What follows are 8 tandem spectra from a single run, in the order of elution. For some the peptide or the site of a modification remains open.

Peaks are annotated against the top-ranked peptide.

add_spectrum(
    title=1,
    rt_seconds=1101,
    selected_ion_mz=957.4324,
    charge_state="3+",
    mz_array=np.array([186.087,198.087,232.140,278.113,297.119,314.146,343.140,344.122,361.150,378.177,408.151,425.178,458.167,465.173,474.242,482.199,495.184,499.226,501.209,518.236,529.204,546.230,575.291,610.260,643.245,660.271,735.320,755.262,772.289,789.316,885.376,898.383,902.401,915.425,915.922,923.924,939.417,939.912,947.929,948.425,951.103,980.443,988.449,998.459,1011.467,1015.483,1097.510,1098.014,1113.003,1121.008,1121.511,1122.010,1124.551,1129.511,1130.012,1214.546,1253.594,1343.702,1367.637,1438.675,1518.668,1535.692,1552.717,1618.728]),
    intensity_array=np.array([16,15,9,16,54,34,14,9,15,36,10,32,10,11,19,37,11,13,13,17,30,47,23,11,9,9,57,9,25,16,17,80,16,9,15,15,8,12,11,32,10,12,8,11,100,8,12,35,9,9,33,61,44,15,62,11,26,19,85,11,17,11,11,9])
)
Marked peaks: y16++ = 915.92; y17++ +E = 980.44; y19++ +PW = 1122.01; y21++ +GQ = 1214.55; b2+ +QG = 186.09; b3+ +Q = 314.15; b5+ +QG = 499.23; y9-NH3+ = 1129.51; y19-H2O++ = 1113.00; b3-NH3+ = 297.12; b4-NH3+ = 425.18; b5-NH3+ = 482.20; b6-NH3+ = 610.26; p-H2O+++ = 951.10; internal-WEGQ = 501.21
Hits:
1. QGQQGQPWEGQGQ(+0.98)QGQQGFRDMHQK picked at isotope +1, probability 80%

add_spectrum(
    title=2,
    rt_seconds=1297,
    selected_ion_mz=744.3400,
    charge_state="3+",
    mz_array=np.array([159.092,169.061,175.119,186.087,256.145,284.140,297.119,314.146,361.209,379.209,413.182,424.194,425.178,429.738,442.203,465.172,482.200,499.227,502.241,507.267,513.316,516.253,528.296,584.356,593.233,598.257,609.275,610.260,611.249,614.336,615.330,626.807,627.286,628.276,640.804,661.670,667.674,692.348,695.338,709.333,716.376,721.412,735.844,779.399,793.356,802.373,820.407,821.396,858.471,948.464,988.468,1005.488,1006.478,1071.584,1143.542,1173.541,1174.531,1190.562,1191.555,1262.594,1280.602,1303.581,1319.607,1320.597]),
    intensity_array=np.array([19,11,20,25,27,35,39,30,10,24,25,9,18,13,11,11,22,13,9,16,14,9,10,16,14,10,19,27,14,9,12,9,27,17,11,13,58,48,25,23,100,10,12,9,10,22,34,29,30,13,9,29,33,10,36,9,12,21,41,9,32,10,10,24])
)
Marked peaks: y1+ +R = 175.12; y3+ +GF = 379.21; y4+ +Q = 507.27; y6+ +GQ = 692.35; y7+ +Q = 820.41; y8+ +Q = 948.46; y9+ +G = 1005.49; y11+ +GQ(+0.98) = 1191.56; y12+ +E = 1320.60; y14++ +PW = 802.37; b2+ +QG = 186.09; b3+ +Q = 314.15; b4+ +Q = 442.20; b5+ +G = 499.23; b6+ +Q = 627.29; y9-NH3+ = 988.47; y11-NH3+ = 1174.53; y14-H2O++ = 793.36; b2-NH3+ = 169.06; b3-NH3+ = 297.12; b4-H2O+ = 424.19; b4-NH3+ = 425.18; b5-NH3+ = 482.20; b6-H2O+ = 609.28; b6-NH3+ = 610.26; internal-PW-CO = 256.15; internal-PW = 284.14; internal-PWE = 413.18; imm(W) = 159.09
Hits:
1. QGQQGQPWEGQ(+0.98)GQQGQQGFR picked at isotope +1, probability 90%
Theoretical neutral mass: 2228.9948 Da

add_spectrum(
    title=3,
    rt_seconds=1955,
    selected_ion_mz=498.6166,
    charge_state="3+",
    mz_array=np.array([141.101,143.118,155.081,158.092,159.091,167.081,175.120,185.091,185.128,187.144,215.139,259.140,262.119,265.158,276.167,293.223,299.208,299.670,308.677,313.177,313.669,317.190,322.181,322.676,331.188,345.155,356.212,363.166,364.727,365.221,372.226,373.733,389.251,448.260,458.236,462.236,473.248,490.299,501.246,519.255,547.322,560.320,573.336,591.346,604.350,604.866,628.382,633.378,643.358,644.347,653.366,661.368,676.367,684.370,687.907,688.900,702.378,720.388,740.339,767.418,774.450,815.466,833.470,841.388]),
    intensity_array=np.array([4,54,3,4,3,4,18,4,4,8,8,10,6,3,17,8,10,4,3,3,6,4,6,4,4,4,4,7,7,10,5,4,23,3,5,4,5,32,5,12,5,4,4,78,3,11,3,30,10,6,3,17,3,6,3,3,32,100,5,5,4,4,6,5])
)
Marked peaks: y1+ +R = 175.12; y2+ +T = 276.17; y3+ +L = 389.25; y4+ +T = 490.30; y5+ +T = 591.35; y6+ +E = 720.39; y7+ +L = 833.47; b2+ +(+57.02)-IK = 299.21; b4+ +FN = 560.32; b5+ +T = 661.37; b5++ = 331.19; b6+ +L = 774.45; y1-NH3+ = 158.09; y2-NH3+ = 259.14; y3-NH3+ = 372.23; y5-H2O+ = 573.34; y6-H2O+ = 702.38; y7-H2O+ = 815.47; y11-H2O++ = 653.37; b2-H2O++ = 141.10; b5-H2O+ = 643.36; b5-NH3+ = 644.35; b5-H2O++ = 322.18; b5-NH3++ = 322.68; a1+ = 143.12; a5+ = 633.38; internal-TL-CO = 187.14; internal-TL = 215.14; internal-FN = 262.12; internal-FNT-H2O = 345.16; internal-FNT = 363.17
Hits:
1. (+57.02)-IKFNTLETTLTR, probability 50%
2. IK(+57.02)FNTLETTLTR, probability 20%
The peaks do not settle the modification site.

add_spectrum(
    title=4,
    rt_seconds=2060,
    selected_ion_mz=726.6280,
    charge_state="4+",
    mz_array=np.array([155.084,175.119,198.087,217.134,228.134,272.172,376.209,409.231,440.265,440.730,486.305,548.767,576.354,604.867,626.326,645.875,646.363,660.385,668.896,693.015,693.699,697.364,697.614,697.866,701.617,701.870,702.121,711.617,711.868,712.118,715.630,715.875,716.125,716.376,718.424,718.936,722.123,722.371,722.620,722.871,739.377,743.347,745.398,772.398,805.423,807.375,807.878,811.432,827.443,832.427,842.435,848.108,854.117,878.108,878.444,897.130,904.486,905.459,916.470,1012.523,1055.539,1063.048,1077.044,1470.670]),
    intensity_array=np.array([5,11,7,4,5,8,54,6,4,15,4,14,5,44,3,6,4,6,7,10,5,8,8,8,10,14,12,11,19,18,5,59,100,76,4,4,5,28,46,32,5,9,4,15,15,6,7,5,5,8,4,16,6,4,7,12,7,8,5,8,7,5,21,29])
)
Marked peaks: y1+ +R = 175.12; y2+ +P = 272.17; y3+ +H = 409.23; y5++ +WR = 376.21; y6++ +E = 440.73; y8++ +SE = 548.77; y11++ +PYE = 743.35; y12++ +Q = 807.38; y16+++ = 693.02; y22++++ = 701.62; b2+ +(+43.01)-GP = 198.09; b11++ = 645.88; b15++ = 904.49; b17++ +SE = 1012.52; b18++ +E = 1077.04; b20+++ +WR = 832.43; b21+++ +H = 878.11; p-H2O++++ = 722.12; p-NH3++++ = 722.37; y22++++ isotope = 701.87; y22++++ 2nd isotope = 702.12; p-NH3++++ isotope = 722.62; p-NH3++++ 2nd isotope = 722.87; y12++ isotope = 807.88; b21+++ isotope = 878.44
Hits:
1. (+43.01)-GPFQVVRPPLRQPYESEEWRHPR, probability 35%

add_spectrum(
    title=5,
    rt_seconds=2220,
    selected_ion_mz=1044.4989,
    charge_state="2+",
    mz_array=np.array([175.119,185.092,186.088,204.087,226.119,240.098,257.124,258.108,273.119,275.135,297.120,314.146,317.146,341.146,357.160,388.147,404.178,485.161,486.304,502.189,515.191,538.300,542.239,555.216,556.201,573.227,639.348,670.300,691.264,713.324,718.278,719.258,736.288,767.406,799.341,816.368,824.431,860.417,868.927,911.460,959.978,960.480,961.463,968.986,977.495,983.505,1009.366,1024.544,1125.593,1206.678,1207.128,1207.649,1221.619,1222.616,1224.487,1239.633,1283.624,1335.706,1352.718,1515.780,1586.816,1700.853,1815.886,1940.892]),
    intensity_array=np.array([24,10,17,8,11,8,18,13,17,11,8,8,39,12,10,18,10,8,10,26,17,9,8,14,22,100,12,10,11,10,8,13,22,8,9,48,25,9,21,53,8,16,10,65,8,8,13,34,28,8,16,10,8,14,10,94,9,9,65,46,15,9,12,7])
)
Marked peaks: no ion series assigned
Hits: none found

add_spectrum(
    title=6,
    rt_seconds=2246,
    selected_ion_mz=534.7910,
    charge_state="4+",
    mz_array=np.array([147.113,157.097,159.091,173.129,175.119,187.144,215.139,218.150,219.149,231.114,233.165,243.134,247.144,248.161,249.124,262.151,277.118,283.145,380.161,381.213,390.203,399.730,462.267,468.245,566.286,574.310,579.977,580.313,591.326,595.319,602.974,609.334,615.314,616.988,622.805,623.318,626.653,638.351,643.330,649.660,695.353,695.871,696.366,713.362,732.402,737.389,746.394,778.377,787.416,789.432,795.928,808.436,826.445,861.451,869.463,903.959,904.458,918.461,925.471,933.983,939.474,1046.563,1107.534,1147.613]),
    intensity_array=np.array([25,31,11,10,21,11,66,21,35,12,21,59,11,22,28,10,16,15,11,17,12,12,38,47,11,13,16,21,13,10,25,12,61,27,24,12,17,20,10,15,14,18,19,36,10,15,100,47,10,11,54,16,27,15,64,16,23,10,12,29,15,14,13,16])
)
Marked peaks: y1+ +K = 147.11; y2+ +T = 248.16; y6+ = 732.40; y8+ +K(+57.02)E = 1046.56; y9+ +T = 1147.61; y9++ = 574.31; y11++ +DK = 695.87; y13++ +VT = 795.93; y14++ +F = 869.46; y14+++ = 579.98; y15++ +E = 933.98; b2+ +GV = 157.10; b11++ = 638.35; y13-NH3++ = 787.42; y15-NH3++ = 925.47; b4-H2O+ = 381.21; b13-H2O++ = 737.39; internal-IEF = 390.20; y14+++ isotope = 580.31; y11++ isotope = 696.37
Hits:
1. GVIEFVTDKTK(+57.02)ESFHITK, probability 55%
2. GVIEFVTDKTKESFH(+57.02)ITK, probability 15%
The peaks do not settle the modification site.

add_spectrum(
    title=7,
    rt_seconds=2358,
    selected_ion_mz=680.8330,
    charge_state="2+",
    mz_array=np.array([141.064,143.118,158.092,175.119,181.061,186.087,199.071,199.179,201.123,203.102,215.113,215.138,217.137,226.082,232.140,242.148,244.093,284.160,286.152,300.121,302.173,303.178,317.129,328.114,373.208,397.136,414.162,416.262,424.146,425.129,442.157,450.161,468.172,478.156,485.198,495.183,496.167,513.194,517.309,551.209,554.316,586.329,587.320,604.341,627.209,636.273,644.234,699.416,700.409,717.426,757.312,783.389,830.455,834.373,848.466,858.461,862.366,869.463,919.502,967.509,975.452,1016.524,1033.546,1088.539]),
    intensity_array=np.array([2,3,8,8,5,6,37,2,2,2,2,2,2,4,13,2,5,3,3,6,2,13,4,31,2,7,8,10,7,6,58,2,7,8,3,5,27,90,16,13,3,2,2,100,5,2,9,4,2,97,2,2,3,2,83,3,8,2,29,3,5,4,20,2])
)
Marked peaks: y1+ +R = 175.12; y2+ +G = 232.14; y3+ +A = 303.18; y4+ +L = 416.26; y5+ +T = 517.31; y6+ +S = 604.34; y7+ +I = 717.43; y8+ +M = 848.47; y9+ +A = 919.50; y10+ +N = 1033.55; b2+ +TN(-17.03) = 199.07; b3+ +E = 328.11; b4+ +N = 442.16; b5+ +A = 513.19; b6+ +M = 644.23; b7+ +I = 757.31; y1-NH3+ = 158.09; y2-NH3+ = 215.11; y3-NH3+ = 286.15; y6-H2O+ = 586.33; y6-NH3+ = 587.32; y7-H2O+ = 699.42; y8-H2O+ = 830.46; y10-NH3+ = 1016.52; b2-H2O+ = 181.06; b4-H2O+ = 424.15; b4-NH3+ = 425.13; b5-H2O+ = 495.18; b5-NH3+ = 496.17; b6-NH3+ = 627.21; a3+ = 300.12; a4+ = 414.16; a5+ = 485.20; internal-NA = 186.09; internal-IS = 201.12; internal-TL = 215.14; internal-EN-H2O = 226.08; internal-LAG = 242.15; internal-EN = 244.09; internal-IST-H2O = 284.16; internal-IST = 302.17; internal-NAM = 317.13; internal-STLA = 373.21
Hits:
1. TN(-17.03)ENAMISTLAGR, probability 75%

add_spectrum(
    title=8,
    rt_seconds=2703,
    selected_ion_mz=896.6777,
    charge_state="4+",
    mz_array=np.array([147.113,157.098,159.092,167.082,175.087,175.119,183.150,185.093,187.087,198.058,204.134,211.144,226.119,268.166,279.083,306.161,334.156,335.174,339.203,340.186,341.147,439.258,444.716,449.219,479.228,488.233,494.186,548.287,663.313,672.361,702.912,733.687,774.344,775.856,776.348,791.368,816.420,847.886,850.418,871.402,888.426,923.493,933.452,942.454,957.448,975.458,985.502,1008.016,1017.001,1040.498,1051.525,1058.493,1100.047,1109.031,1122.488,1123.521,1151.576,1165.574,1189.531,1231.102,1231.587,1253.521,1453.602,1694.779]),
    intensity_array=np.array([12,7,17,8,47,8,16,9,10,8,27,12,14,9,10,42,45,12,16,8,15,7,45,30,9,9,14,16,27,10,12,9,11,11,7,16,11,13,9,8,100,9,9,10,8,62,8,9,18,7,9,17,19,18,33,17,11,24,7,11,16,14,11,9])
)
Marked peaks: y1+ +K = 147.11; y2+ +G = 204.13; y3+ +M = 335.17; y4+ +N = 449.22; y5+ +V = 548.29; y6+ +D = 663.31; y7+ +Q = 791.37; y8+ +P = 888.43; y8++ = 444.72; y9+ +S = 975.46; y9++ = 488.23; y10+ +M(+15.99) = 1122.49; y14++ = 775.86; y22++ = 1151.58; b2+ +FW = 334.16; b3+ +C(+57.02) = 494.19; b11+ = 1453.60; b13+ +KL = 1694.78; b13++ = 847.89; b19++ = 1109.03; b20++ +L = 1165.57; b21++ +M = 1231.10; y7-NH3+ = 774.34; y8-NH3+ = 871.40; y9-H2O+ = 957.45; y9-H2O++ = 479.23; y10-CH4SO+ = 1058.49; y11-CH4SO+ = 1189.53; a2+ = 306.16; internal-PS-CO = 157.10; internal-PS-H2O = 167.08; internal-LP-CO = 183.15; internal-PS = 185.09; internal-LP = 211.14; internal-PQ = 226.12; internal-PLG = 268.17; internal-MM(+15.99) = 279.08; internal-PLGA = 339.20; internal-PQD = 341.15; imm(W) = 159.09
Hits:
1. FWC(+57.02)TWQTDRGDKLPLGAPSLMM(+15.99)SPQDVNMGK picked at isotope +1, probability 98%
Theoretical neutral mass: 3581.6564 Da

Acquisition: The sample material stems from Arabidopsis thaliana. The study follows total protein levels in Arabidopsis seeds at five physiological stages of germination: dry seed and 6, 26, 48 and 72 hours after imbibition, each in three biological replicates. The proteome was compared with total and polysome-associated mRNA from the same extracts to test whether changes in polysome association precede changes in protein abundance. Protease used: trypsin. Note that the data were acquired on Q Exactive HF with HCD fragmentation.